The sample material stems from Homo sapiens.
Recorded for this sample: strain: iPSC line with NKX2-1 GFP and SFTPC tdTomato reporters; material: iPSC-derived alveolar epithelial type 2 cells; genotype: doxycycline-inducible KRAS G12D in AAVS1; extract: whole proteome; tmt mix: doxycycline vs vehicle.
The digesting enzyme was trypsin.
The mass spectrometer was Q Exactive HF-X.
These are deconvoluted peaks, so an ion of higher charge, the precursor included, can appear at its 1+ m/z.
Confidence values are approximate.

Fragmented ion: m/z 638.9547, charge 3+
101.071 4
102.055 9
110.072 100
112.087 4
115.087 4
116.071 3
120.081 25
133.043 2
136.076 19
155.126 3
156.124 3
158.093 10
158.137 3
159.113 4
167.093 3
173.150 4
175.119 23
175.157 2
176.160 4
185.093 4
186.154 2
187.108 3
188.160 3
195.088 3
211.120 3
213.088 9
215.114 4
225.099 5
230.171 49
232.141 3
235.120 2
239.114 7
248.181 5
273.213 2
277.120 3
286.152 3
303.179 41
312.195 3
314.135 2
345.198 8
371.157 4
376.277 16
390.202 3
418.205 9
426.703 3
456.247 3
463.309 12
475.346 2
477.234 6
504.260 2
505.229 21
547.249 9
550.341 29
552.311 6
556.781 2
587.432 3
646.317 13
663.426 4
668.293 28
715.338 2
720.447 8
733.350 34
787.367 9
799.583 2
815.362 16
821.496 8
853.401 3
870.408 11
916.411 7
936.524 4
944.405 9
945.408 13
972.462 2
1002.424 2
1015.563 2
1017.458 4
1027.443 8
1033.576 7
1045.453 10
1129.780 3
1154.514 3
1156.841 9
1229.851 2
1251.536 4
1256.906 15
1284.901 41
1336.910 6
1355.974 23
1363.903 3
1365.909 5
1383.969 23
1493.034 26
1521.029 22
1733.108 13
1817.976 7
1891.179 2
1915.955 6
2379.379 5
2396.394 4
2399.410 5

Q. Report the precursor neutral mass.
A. By the relation M = (m/z − 1.00728) × 3, M is 1913.842 Da.

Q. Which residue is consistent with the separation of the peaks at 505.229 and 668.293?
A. Peak-to-peak difference 163.064; matches tyrosine (Y), residue mass 163.063.

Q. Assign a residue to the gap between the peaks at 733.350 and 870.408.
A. A gap of 137.058 fits histidine (H), residue mass 137.059.

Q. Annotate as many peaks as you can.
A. 175.119 (y1), 232.141 (y2), 303.179 (y3), 418.205 (y4), 547.249 (y5), 646.317 (y6), 733.350 (y7), 870.408 (y8), 345.198 (b1), 505.229 (b2), 668.293 (b3), 815.362 (b4), 944.405 (b5), 1045.453 (b6), 158.093 (y1-17), 215.114 (y2-17), 286.152 (y3-17), 715.338 (y7-18), 426.703 (y8-18^2), 1027.443 (b6-18), 1251.536 (b8-18), 477.234 (a2), 787.367 (a4), 916.411 (a5), 1017.458 (a6), 159.113 (int(SV-28)), 187.108 (int(SV)), 211.120 (int(TH-28)), 225.099 (int(HS)), 239.114 (int(TH)), 277.120 (int(FE)), 102.055 (imm E), 110.072 (imm H), 112.087 (imm R-17), 120.081 (imm F), 133.043 (imm C(cam)), 136.076 (imm Y), 230.171 (tag ion)

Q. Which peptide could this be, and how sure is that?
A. (+229.16)-DC(+57.02)YFETHSVEDAGR
Confidence in the match: 99%

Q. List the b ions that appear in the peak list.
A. b1, b2, b3, b4, b5 and b6.

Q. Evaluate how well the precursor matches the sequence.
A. Referenced to the computed m/z of 638.9545, the error is +0.3 ppm.

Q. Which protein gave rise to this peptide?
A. Tetratricopeptide repeat protein 5 (TTC5, Q8N0Z6), residues 28 to 41.